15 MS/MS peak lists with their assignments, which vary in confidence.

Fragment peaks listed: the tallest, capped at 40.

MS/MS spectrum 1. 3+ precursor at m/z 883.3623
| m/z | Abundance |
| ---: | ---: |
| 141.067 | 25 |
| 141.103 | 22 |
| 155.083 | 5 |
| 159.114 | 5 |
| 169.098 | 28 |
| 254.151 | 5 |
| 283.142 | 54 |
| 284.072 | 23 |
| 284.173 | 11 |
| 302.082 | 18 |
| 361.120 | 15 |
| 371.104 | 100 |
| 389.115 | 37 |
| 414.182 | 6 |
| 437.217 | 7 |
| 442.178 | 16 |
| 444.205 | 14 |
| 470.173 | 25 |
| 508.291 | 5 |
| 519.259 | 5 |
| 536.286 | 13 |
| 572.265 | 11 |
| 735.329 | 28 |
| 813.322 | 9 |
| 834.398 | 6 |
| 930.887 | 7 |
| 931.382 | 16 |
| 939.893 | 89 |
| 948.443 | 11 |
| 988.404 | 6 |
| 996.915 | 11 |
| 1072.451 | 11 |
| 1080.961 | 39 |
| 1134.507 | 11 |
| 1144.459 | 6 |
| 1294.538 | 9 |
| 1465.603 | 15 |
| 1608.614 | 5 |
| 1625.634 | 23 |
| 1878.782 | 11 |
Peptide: C(+39.99)SASVPANPGVC(+57.02)GNC(+57.02)GENVYQC(+57.02)HK
Estimated confidence: 0.70
Precursor neutral mass: 2647.065 Da
Peak assignments:
141.10  internal-PA-CO
155.08  internal-PG
169.10  internal-PA
254.15  internal-PGV
283.14  internal-PAN
284.07  b3-H2O
284.17  y2
302.08  b3
361.12  a4
371.10  b4-H2O
389.12  b4
414.18  internal-PGVC(+57.02)
437.22  internal-PANPG
444.21  y3
470.17  b5-H2O
536.29  internal-PANPGV
572.27  y4
735.33  y5
813.32  y13^2+
834.40  y6
930.89  y16-H2O^2+
931.38  y16-NH3^2+
939.89  y16^2+
948.44  y7
988.40  y17-NH3^2+
996.92  y17^2+
1072.45  y19-NH3^2+
1080.96  y19^2+
1134.51  y9
1294.54  y10
1465.60  y12
1608.61  y13-NH3
1625.63  y13
1878.78  y16

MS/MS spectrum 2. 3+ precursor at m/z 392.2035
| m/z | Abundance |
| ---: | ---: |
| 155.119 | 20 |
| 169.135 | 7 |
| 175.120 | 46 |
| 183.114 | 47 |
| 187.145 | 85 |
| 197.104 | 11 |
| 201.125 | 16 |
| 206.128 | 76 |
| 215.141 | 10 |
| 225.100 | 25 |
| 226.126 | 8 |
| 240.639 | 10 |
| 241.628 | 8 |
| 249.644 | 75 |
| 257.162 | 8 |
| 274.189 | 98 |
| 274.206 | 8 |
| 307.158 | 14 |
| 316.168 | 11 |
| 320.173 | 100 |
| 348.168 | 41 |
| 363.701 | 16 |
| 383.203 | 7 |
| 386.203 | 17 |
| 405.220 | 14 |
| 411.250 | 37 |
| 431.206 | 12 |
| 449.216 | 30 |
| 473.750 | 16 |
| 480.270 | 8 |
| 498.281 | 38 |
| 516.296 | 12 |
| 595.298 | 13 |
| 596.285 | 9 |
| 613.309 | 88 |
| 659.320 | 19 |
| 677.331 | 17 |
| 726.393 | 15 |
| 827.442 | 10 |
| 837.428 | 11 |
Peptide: DLHT(-18.01)LDSHVR
Estimated confidence: 0.80
Precursor neutral mass: 1173.589 Da
Peak assignments:
175.12  y1
197.10  internal-SH-CO
201.13  a2
206.13  y3^2+
225.10  internal-SH
240.64  y4-H2O^2+
249.64  y4^2+
257.16  y2-NH3
274.19  y2
307.16  y5^2+
316.17  y8^3+
348.17  b3-H2O
363.70  y6^2+
386.20  prec-H2O^3+
405.22  y7^2+
411.25  y3
431.21  b4-H2O
449.22  b4
473.75  y8^2+
480.27  y4-H2O
498.28  y4
595.30  y5-H2O
596.29  y5-NH3
613.31  y5
659.32  b6-H2O
677.33  b6
726.39  y6

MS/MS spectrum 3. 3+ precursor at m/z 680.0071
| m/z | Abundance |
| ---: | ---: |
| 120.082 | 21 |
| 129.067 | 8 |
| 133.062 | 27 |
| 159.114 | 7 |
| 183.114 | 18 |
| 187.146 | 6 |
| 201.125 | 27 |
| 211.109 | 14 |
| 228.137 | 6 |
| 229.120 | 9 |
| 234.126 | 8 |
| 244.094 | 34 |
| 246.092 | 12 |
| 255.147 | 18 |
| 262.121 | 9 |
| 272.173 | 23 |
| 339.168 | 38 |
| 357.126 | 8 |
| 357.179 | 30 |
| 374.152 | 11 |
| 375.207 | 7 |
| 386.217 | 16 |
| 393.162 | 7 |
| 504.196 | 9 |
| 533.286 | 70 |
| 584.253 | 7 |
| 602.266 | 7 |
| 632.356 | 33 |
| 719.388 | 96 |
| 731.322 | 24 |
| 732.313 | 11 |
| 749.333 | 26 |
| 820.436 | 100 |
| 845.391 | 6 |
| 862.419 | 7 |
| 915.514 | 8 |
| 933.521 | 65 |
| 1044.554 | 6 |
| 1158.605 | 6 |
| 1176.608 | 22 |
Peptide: EVQMNFLN(+0.98)QLTSVFNPR
Estimated confidence: 0.85
Other candidates: EVQMNFLNQ(+0.98)LTSVFNPR (confidence 0.10)
Formula: C90H140N24O28S
Calculated mass: 2036.9990 Da
Intensity explained: 90%
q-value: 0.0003
Precursor neutral mass: 2036.999 Da
Peak assignments, taking the likeliest candidate:
120.08  imm(F)
201.13  a2
211.11  b2-H2O
228.14  internal-VQ
229.12  b2
234.13  internal-NF-CO
244.09  internal-N(+0.98)Q
246.09  internal-MN
255.15  y2-NH3
262.12  internal-NF
272.17  y2
339.17  b3-H2O
357.18  b3
374.15  internal-QMN
375.21  internal-NFL
386.22  y3
393.16  internal-MNF
533.29  y4
584.25  b5-H2O
602.27  b5
632.36  y5
719.39  y6
731.32  b6-H2O
732.31  b6-NH3
749.33  b6
820.44  y7
845.39  b7-NH3
862.42  b7
915.51  y8-H2O
933.52  y8
1044.55  y9-NH3
1158.61  y10-H2O
1176.61  y10

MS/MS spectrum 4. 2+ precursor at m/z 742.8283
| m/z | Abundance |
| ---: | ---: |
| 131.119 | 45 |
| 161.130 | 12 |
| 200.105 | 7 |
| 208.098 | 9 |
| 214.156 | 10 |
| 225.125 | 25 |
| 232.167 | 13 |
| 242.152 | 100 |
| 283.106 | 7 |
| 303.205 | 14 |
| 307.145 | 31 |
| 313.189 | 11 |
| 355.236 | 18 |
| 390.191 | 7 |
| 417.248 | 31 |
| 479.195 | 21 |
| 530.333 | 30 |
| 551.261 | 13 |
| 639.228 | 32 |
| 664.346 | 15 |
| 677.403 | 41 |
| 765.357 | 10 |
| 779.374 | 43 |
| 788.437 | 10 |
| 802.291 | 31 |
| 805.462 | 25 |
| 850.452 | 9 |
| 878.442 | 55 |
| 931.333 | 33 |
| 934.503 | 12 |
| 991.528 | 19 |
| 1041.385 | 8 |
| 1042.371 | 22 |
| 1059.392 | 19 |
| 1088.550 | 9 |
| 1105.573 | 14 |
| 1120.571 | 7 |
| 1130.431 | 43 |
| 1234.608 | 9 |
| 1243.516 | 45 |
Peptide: LQLAQEYC(+57.02)GDC(+57.02)K
Estimated confidence: 0.99
Formula: C61H97N17O22S2
Calculated mass: 1483.6436 Da
Intensity explained: 50%
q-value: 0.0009
Precursor neutral mass: 1483.642 Da
Peptide ends: one end was not made by the enzyme
Peak assignments:
200.11  internal-AQ
214.16  a2
225.13  b2-NH3
242.15  b2
307.15  y2
313.19  internal-QLA
355.24  b3
479.20  y4
639.23  y5
802.29  y6
931.33  y7
1041.39  y8-H2O
1042.37  y8-NH3
1059.39  y8
1130.43  y9
1243.52  y10

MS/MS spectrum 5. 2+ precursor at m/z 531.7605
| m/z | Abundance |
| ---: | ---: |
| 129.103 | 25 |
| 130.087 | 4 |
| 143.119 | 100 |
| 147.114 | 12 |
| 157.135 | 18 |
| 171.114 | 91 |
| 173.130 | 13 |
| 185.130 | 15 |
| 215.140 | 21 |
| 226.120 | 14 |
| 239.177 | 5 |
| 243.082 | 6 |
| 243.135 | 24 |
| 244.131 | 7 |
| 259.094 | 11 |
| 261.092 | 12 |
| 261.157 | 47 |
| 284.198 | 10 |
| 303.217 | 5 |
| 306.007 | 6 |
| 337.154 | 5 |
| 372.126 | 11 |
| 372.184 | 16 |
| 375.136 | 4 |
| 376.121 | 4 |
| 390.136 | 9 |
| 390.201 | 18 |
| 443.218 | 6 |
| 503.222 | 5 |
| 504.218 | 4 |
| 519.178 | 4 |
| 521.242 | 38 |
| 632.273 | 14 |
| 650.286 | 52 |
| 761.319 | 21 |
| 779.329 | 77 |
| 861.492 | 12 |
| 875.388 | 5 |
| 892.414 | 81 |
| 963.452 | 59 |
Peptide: VALEEMENK
Estimated confidence: 0.99
Formula: C44H75N11O17S
Calculated mass: 1061.5063 Da
Intensity explained: 91%
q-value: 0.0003
Precursor neutral mass: 1061.506 Da
Peak assignments:
129.10  y1-H2O
130.09  y1-NH3
143.12  a2
147.11  y1
157.14  internal-AL-CO
171.11  b2
185.13  internal-AL
215.14  internal-LE-CO
243.08  internal-EM-H2O
243.14  internal-LE
244.13  y2-NH3
259.09  internal-EE
261.09  internal-EM
261.16  y2
284.20  b3
372.13  internal-EEM-H2O
375.14  internal-MEN
390.14  internal-EEM
390.20  y3
443.22  internal-ALEE
503.22  internal-LEEM
504.22  y4-NH3
519.18  internal-EEME
521.24  y4
632.27  y5-H2O
650.29  y5
761.32  y6-H2O
779.33  y6
875.39  y7-NH3
892.41  y7
963.45  y8

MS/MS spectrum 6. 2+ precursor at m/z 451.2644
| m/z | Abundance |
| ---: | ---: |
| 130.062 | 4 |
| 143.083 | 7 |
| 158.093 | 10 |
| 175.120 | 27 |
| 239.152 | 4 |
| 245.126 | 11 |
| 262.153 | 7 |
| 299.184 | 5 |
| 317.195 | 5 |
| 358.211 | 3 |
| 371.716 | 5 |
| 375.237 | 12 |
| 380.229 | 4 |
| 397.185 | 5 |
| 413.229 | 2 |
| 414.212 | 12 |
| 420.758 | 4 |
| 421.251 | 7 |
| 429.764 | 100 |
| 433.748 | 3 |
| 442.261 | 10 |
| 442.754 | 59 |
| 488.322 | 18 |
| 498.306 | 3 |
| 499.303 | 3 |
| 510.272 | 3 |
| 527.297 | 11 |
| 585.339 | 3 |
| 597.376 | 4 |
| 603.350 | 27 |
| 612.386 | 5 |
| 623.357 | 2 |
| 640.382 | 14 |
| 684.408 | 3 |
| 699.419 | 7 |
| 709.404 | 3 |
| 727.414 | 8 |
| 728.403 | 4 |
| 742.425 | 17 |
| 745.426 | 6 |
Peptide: (+43.01)-VRDILSR
Estimated confidence: 0.90
Formula: C37H68N14O12
Calculated mass: 900.5141 Da
Intensity explained: 67%
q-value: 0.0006
Precursor neutral mass: 900.514 Da
Peak assignments:
143.08  b1
158.09  y1-NH3
175.12  y1
245.13  y2-NH3
262.15  y2
299.18  b2
358.21  y3-NH3
371.72  y6-NH3^2+
375.24  y3
380.23  y6^2+
397.19  b3-NH3
414.21  b3
442.26  prec-H2O^2+
442.75  prec-NH3^2+
488.32  y4
498.31  internal-RDIL
499.30  a4
510.27  b4-NH3
527.30  b4
585.34  y5-H2O
603.35  y5
612.39  a5
623.36  b5-NH3
640.38  b5
699.42  a6
709.40  b6-H2O
727.41  b6
742.43  y6-NH3

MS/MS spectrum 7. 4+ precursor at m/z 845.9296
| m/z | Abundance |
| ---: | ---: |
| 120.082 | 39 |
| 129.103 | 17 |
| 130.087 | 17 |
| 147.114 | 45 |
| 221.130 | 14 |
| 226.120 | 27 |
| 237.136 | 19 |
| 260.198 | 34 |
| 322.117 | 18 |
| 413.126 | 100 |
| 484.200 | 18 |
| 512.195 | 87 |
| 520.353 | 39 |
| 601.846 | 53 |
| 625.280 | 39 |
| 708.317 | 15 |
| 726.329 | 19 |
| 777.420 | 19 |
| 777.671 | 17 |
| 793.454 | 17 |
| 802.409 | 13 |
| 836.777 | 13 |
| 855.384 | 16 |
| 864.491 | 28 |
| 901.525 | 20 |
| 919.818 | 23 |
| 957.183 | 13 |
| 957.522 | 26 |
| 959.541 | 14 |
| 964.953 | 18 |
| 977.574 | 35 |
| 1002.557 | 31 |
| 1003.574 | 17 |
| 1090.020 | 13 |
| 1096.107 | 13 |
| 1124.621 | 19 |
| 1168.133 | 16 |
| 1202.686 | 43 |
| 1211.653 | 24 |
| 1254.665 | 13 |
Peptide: DC(+57.02)HVLTFSSSGSVSDHLVLHPQLATGN(+0.98)FIIK
Estimated confidence: 0.95
Formula: C150H234N40O47S
Calculated mass: 3379.6871 Da
Intensity explained: 80%
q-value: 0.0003
Precursor neutral mass: 3379.689 Da
Peak assignments:
120.08  imm(F)
129.10  y1-H2O
130.09  y1-NH3
147.11  y1
226.12  internal-PQ
237.14  internal-HV
260.20  y2
413.13  b3
484.20  a4
512.20  b4
520.35  y4
601.85  y11^2+
625.28  b5
708.32  b6-H2O
726.33  b6
793.45  y7
836.78  y24^3+
855.38  b7-H2O
864.49  y8
901.53  y16^2+
957.18  y27^3+
957.52  y27^3+ M+1
964.95  b18^2+
977.57  y9
1002.56  y18^2+
1090.02  b20^2+
1202.69  y11
1254.67  y24^2+

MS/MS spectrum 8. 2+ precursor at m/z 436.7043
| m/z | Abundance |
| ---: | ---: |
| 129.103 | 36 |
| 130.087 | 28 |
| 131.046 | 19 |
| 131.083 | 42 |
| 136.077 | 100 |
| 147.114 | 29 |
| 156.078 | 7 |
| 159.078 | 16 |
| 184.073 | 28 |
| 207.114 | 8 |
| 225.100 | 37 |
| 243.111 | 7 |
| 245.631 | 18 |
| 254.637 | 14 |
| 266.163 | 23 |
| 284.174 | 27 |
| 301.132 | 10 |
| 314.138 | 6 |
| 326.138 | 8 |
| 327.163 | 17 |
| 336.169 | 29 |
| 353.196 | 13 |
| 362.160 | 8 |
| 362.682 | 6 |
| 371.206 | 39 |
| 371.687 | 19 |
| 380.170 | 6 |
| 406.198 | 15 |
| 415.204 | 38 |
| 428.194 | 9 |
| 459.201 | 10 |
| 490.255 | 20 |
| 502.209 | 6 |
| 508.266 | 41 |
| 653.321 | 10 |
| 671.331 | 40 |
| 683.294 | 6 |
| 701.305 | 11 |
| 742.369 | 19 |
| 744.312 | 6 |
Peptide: (+43.01)-SAYHSHK
Estimated confidence: 0.90
Formula: C37H53N13O12
Calculated mass: 871.3937 Da
Intensity explained: 79%
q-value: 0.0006
Precursor neutral mass: 871.394 Da
Peak assignments:
129.10  y1-H2O
130.09  y1-NH3
131.05  b1
136.08  imm(Y)
147.11  y1
184.07  b2-H2O
225.10  internal-HS
245.63  y4-H2O^2+
254.64  y4^2+
266.16  y2-H2O
284.17  y2
301.13  internal-YH
327.16  y5-H2O^2+
336.17  y5^2+
353.20  y3-H2O
362.16  internal-HSH
362.68  y6-H2O^2+
371.21  y3
371.69  y6^2+
428.19  prec-NH3^2+
459.20  internal-AYHS
490.26  y4-H2O
502.21  b4
508.27  y4
653.32  y5-H2O
671.33  y5
742.37  y6

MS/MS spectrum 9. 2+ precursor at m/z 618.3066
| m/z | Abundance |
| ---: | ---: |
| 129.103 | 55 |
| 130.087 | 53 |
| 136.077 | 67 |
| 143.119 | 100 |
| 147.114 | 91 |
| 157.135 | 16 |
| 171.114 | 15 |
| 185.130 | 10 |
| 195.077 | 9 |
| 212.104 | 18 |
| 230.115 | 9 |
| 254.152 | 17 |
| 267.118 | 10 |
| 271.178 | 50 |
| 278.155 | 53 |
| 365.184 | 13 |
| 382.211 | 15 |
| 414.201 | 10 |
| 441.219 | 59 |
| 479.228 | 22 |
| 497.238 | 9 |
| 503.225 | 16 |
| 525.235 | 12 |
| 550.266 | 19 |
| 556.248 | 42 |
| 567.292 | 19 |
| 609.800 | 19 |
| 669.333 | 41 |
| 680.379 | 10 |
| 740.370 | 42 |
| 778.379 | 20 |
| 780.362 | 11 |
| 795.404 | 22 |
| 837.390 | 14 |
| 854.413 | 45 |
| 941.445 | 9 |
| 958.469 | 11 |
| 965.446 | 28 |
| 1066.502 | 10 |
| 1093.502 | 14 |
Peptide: GIT(-18.01)QNALDYMK
Estimated confidence: 0.90
Formula: C54H86N14O17S
Calculated mass: 1234.6016 Da
Intensity explained: 86%
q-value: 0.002
Precursor neutral mass: 1234.599 Da
Peak assignments:
129.10  y1-H2O
130.09  y1-NH3
136.08  imm(Y)
143.12  a2
147.11  y1
157.14  internal-AL-CO
171.11  b2
185.13  internal-AL
212.10  internal-T(-18.01)Q
254.15  b3
278.16  y2
365.18  b4-NH3
382.21  b4
414.20  internal-NALD
441.22  y3
479.23  b5-NH3
550.27  b6-NH3
556.25  y4
567.29  b6
609.80  prec-NH3^2+
669.33  y5
680.38  b7
740.37  y6
778.38  b8-NH3
795.40  b8
837.39  y7-NH3
854.41  y7
941.45  b9-NH3
958.47  b9
965.45  y8-NH3

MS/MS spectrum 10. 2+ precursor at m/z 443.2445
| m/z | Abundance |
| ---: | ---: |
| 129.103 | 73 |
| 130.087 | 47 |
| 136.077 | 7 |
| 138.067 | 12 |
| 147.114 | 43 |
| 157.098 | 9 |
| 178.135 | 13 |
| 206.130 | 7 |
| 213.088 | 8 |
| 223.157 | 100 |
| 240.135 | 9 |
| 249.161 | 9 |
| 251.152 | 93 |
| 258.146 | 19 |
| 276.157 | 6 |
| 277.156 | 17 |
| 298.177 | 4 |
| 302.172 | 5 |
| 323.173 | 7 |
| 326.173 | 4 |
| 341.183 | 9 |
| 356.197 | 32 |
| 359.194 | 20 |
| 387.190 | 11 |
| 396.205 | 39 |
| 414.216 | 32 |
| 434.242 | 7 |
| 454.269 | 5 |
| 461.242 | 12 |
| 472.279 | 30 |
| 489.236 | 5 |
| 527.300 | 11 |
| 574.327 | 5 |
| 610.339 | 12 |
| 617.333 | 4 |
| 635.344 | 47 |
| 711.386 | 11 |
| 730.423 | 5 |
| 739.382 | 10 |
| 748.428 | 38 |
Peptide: HLYLT(-18.01)EK
Estimated confidence: 0.70
Other candidates: HLYLTE(-18.01)K (confidence 0.20)
Precursor neutral mass: 884.474 Da
Peak assignments, taking the likeliest candidate:
129.10  y1-H2O
130.09  y1-NH3
136.08  imm(Y)
147.11  y1
213.09  internal-T(-18.01)E
223.16  a2
249.16  internal-LY-CO
251.15  b2
258.15  y2-H2O
276.16  y2
277.16  internal-LY
326.17  internal-LT(-18.01)E
341.18  y3-H2O
359.19  y3
396.21  b3-H2O
414.22  b3
434.24  prec-H2O^2+
454.27  y4-H2O
472.28  y4
489.24  internal-YLT(-18.01)E
527.30  b4
610.34  b5
617.33  y5-H2O
635.34  y5
711.39  a6
730.42  y6-H2O
739.38  b6
748.43  y6

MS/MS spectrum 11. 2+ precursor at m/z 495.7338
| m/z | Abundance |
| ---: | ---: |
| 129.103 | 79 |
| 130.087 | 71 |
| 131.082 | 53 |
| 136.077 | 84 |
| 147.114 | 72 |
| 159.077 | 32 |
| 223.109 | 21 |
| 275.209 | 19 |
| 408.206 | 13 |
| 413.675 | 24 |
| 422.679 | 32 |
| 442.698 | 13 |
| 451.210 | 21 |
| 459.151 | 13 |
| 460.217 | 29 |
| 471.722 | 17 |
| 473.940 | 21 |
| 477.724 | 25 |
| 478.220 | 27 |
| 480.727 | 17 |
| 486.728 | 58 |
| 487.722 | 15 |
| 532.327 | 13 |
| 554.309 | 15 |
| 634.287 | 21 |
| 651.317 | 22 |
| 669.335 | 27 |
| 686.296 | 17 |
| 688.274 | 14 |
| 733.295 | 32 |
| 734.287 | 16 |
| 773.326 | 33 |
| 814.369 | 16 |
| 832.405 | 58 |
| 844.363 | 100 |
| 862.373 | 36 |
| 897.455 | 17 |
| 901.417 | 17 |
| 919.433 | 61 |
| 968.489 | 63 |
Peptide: ASYDAWKK with a sodium ion in place of a proton (+21.982 Da); the site is not settled
Estimated confidence: 0.90
Precursor neutral mass: 989.453 Da
Peak assignments:
129.10  y1-H2O
130.09  y1-NH3
131.08  a2
136.08  imm(Y)
147.11  y1
159.08  b2
275.21  y2
451.21  y7-H2O^2+
459.15  b4
460.22  y7^2+
486.73  prec-H2O^2+
532.33  y4
669.34  y5
832.41  y6
844.36  b7
901.42  y7-H2O
919.43  y7

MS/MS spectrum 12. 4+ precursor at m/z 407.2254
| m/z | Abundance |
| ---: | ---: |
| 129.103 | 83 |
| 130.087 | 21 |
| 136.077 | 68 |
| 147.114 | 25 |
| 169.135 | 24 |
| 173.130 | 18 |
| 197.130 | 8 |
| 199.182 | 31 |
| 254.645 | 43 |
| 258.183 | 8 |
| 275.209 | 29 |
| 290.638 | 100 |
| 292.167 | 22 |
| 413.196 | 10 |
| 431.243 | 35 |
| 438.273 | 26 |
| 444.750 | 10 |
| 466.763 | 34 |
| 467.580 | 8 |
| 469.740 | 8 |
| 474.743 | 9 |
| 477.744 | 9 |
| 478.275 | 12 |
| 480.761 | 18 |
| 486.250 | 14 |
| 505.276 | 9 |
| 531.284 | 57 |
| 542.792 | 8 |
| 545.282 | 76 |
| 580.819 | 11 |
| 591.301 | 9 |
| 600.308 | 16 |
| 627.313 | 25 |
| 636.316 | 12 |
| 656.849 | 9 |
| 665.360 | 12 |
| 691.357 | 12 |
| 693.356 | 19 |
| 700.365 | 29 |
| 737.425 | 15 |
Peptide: IISLDLPVAEVYKK, carrying a calcium ion in place of two protons (+37.947 Da) at an undetermined site
Estimated confidence: 0.90
Precursor neutral mass: 1624.872 Da
Peak assignments:
129.10  y1-H2O
130.09  y1-NH3
136.08  imm(Y)
147.11  y1
199.18  a2
258.18  y2-NH3
275.21  y2
438.27  y3
591.30  y10-H2O^2+
600.31  y10^2+
656.85  y11^2+
665.36  a6
691.36  y12-H2O^2+
693.36  b6
700.37  y12^2+
737.43  y6

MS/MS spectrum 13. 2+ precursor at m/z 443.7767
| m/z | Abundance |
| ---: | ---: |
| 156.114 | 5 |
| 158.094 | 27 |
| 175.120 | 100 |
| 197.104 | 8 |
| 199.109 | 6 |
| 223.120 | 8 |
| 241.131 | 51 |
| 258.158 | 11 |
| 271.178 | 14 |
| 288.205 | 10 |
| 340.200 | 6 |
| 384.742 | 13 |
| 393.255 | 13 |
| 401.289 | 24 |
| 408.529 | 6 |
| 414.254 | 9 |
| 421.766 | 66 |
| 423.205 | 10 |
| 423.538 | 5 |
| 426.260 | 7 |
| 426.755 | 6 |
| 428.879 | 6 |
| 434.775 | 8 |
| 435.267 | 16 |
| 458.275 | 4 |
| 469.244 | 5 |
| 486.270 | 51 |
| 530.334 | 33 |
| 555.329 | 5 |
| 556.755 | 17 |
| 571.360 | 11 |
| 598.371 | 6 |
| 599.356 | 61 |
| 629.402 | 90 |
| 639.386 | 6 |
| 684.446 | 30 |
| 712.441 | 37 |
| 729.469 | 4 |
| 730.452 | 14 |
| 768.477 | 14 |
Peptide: TRVEILR
Estimated confidence: 0.99
Formula: C38H71N13O11
Calculated mass: 885.5396 Da
Intensity explained: 76%
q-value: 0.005
Precursor neutral mass: 885.539 Da
Peptide ends: one end was not made by the enzyme
Peak assignments:
158.09  y1-NH3
175.12  y1
241.13  b2-NH3
258.16  b2
271.18  y2-NH3
288.21  y2
340.20  b3-NH3
384.74  y6-NH3^2+
393.26  y6^2+
401.29  y3
434.78  prec-H2O^2+
435.27  prec-NH3^2+
458.28  a4
469.24  b4-NH3
486.27  b4
530.33  y4
571.36  a5
599.36  b5
629.40  y5
684.45  a6
712.44  b6
768.48  y6-NH3

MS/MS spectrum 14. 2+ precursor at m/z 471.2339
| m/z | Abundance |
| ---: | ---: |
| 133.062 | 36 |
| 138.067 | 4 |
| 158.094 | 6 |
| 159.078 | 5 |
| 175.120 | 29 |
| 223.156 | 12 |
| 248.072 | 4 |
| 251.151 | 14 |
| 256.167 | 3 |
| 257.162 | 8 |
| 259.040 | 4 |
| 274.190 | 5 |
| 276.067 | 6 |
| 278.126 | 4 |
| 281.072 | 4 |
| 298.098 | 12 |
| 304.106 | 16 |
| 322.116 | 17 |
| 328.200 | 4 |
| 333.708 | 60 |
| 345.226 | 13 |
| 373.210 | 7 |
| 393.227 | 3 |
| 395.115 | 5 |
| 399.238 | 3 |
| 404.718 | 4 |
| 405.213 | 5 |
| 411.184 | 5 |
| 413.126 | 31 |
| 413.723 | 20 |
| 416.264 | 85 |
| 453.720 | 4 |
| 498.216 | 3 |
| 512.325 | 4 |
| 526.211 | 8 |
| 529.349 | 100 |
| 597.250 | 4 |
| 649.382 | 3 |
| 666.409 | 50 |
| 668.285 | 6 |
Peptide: DC(+57.02)HLAAVR
Estimated confidence: 0.99
Formula: C38H64N14O12S
Calculated mass: 940.4549 Da
Intensity explained: 83%
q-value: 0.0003
Precursor neutral mass: 940.453 Da
Peptide ends: one end was not made by the enzyme
Peak assignments:
158.09  y1-NH3
175.12  y1
223.16  internal-HL-CO
248.07  a2
251.15  internal-HL
256.17  internal-LAA
257.16  y2-NH3
274.19  y2
276.07  b2
298.10  internal-C(+57.02)H
328.20  y3-NH3
333.71  y6^2+
345.23  y3
393.23  internal-HLAA
395.12  b3-H2O
399.24  y4-NH3
405.21  y7-NH3^2+
411.18  internal-C(+57.02)HL
413.13  b3
413.72  y7^2+
416.26  y4
498.22  a4
512.33  y5-NH3
526.21  b4
529.35  y5
597.25  b5
649.38  y6-NH3
666.41  y6
668.29  b6

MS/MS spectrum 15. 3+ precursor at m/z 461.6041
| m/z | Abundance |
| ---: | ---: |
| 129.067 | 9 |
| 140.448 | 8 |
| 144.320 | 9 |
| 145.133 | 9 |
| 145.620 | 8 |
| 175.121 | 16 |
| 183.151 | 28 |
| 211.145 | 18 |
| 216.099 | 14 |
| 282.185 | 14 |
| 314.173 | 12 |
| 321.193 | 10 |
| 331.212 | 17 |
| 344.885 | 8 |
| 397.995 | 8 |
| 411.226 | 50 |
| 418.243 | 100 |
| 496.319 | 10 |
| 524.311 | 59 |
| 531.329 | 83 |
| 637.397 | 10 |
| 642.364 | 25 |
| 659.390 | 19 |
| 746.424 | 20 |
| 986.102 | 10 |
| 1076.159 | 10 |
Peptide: PIAELLSQLSGVR
Estimated confidence: 0.99
Formula: C61H107N17O19
Calculated mass: 1381.7929 Da
Intensity explained: 87%
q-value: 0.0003
Precursor neutral mass: 1381.790 Da
Peptide ends: one end was not made by the enzyme
Peak assignments:
175.12  y1
183.15  a2
211.15  b2
216.10  internal-SQ
282.19  b3
314.17  internal-IAE
321.19  y6-H2O^2+
331.21  y3
411.23  b4
418.24  y4
496.32  a5
524.31  b5
531.33  y5
637.40  b6
642.36  y6-NH3
659.39  y6
746.42  y7

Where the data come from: Proteolytic enzyme: trypsin. Mass spectrometer: Orbitrap Exploris 480. Fragmentation method: HCD.